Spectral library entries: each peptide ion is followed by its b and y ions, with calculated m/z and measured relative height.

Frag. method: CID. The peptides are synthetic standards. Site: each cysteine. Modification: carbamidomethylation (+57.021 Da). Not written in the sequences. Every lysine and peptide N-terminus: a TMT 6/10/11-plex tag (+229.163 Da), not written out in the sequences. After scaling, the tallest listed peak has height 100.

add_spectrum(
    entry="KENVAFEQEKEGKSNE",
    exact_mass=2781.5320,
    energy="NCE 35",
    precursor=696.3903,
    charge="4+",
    peak_list=[(294.218,5,"b1^2"),(358.739,40,"b2^2"),(415.760,80,"b3^2"),(465.295,35,"b4^2"),(500.813,75,"b5^2"),(574.347,30,"b6^2"),(587.428,5,"b1"),(625.361,80,"y7^2"),(631.035,60,"b10^3"),(638.869,75,"b7^2"),(674.049,80,"b11^3"),(702.898,25,"b8^2"),(716.471,5,"b2"),(753.912,45,"y9^2"),(763.415,45,"y5"),(767.419,40,"b9^2"),(812.142,5,"b13^3"),(818.433,35,"y10^2"),(830.514,15,"b3"),(841.153,5,"b14^3"),(879.167,40,"b15^3"),(892.457,95,"y6"),(927.486,100,"y12^2"),(929.582,10,"b4"),(946.048,10,"b10^2"),(977.020,30,"y13^2"),(1000.619,10,"b5"),(1034.042,30,"y14^2"),(1098.563,10,"y15^2"),(1276.730,5,"b7")]
)

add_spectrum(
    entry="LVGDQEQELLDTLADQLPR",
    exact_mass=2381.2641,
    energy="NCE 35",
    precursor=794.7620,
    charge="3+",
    peak_list=[(272.172,55,"y2"),(343.254,7,"b1"),(385.256,24,"y3"),(442.323,3,"b2"),(513.314,24,"y4"),(514.772,7,"y9^2"),(571.314,3,"y10^2"),(614.371,7,"b4"),(628.341,69,"y5"),(699.378,100,"y6"),(742.430,14,"b5"),(756.407,10,"y13^2"),(812.462,21,"y7"),(871.472,10,"b6"),(913.510,14,"y8"),(999.531,21,"b7"),(1028.537,21,"y9"),(1128.573,17,"b8"),(1141.621,7,"y10"),(1241.657,17,"b9"),(1354.742,17,"b10"),(1469.769,3,"b11")]
)

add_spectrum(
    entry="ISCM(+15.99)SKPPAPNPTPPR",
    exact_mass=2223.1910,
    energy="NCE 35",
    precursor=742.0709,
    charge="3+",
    peak_list=[(272.172,1,"y2"),(343.254,12,"b1"),(369.224,11,"y3"),(389.714,1,"y7^2"),(430.286,3,"b2"),(470.272,2,"y4"),(473.759,4,"y9^2"),(522.285,27,"y10^2"),(567.325,12,"y5"),(590.317,9,"b3"),(591.325,100,"b6^2"),(639.851,6,"b7^2"),(681.368,4,"y6"),(688.378,8,"b8^2"),(700.914,19,"y11^2"),(723.896,36,"b9^2"),(737.352,2,"b4"),(772.422,3,"b10^2"),(778.421,43,"y7"),(817.948,2,"y13^2"),(824.384,4,"b5"),(829.444,20,"b11^2"),(849.458,4,"y8"),(877.970,2,"b12^2"),(897.963,7,"y14^2"),(928.494,30,"b13^2"),(941.479,33,"y15^2"),(946.510,18,"y9"),(977.021,3,"b14^2"),(1025.547,11,"b15^2"),(1043.563,93,"y10"),(1181.642,11,"b6"),(1446.785,2,"b9")]
)

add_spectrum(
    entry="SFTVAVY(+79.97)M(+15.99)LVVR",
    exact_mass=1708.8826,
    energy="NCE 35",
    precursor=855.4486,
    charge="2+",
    peak_list=[(274.187,12,"y2"),(317.202,15,"b1"),(373.256,9,"y3"),(438.706,3,"y6^2"),(464.271,21,"b2"),(486.340,5,"y4"),(488.240,4,"y7^2"),(523.759,9,"y8^2"),(565.318,41,"b3"),(573.293,4,"y9^2"),(623.817,6,"y10^2"),(633.375,9,"y5"),(664.387,84,"b4"),(697.351,11,"y11^2"),(735.424,45,"b5"),(834.492,100,"b6"),(876.405,16,"y6"),(975.473,18,"y7"),(1046.510,87,"y8"),(1077.522,12,"b7"),(1145.579,19,"y9"),(1224.557,5,"b8"),(1246.626,19,"y10"),(1337.641,15,"b9"),(1393.695,9,"y11"),(1436.710,13,"b10"),(1535.778,17,"b11")]
)

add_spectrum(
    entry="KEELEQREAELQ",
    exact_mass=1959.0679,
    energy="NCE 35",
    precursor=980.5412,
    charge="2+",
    peak_list=[(587.428,10,"b1"),(608.353,4,"b6^2"),(686.403,9,"b7^2"),(687.331,1,"y11^2"),(716.471,13,"b2"),(745.384,4,"y6"),(750.925,17,"b8^2"),(786.443,13,"b9^2"),(845.513,17,"b3"),(850.965,100,"b10^2"),(873.442,25,"y7"),(907.507,64,"b11^2"),(958.597,17,"b4"),(1002.485,2,"y8"),(1087.640,40,"b5"),(1115.569,13,"y9"),(1215.698,5,"b6"),(1244.612,9,"y10"),(1373.654,9,"y11")]
)

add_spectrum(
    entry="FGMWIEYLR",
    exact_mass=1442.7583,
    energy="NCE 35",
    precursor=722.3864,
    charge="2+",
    peak_list=[(288.203,3,"y2"),(377.239,16,"b1"),(434.260,25,"b2"),(451.266,42,"y3"),(505.760,1,"y7^2"),(534.271,1,"y8^2"),(565.301,31,"b3"),(580.309,9,"y4"),(693.393,25,"y5"),(751.380,48,"b4"),(864.464,35,"b5"),(879.472,22,"y6"),(993.507,100,"b6"),(1010.513,10,"y7"),(1067.534,44,"y8"),(1156.570,35,"b7"),(1269.654,21,"b8")]
)

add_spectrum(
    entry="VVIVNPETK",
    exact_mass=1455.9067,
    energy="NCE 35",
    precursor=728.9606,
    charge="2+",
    peak_list=[(329.239,42,"b1"),(376.276,13,"y1"),(428.307,59,"b2"),(477.323,34,"y2"),(541.391,70,"b3"),(606.366,5,"y3"),(640.460,68,"b4"),(703.419,100,"y4"),(754.502,65,"b5"),(817.462,69,"y5"),(851.555,1,"b6"),(916.530,64,"y6"),(980.598,20,"b7"),(1029.614,51,"y7"),(1081.646,7,"b8"),(1128.683,63,"y8")]
)